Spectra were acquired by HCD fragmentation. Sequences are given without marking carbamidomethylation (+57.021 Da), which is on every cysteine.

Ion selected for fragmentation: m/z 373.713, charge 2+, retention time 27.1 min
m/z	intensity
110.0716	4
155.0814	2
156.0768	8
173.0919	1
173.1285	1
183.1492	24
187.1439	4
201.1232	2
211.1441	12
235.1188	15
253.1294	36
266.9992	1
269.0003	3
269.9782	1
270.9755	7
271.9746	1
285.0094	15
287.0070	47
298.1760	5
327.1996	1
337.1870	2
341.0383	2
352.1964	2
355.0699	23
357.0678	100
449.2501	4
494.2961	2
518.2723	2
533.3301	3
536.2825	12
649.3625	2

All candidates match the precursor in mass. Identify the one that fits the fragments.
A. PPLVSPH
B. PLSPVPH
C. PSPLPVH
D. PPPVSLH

B fits best.

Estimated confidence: near certain
Ion assignments:
110.0716,immonium H
156.0768,y1
183.1492,a2
211.1441,b2
235.1188,y2-H2O
253.1294,y2
298.1760,b3
352.1964,y3
449.2501,y4
494.2961,b5
518.2723,y5-H2O
536.2825,y5
649.3625,y6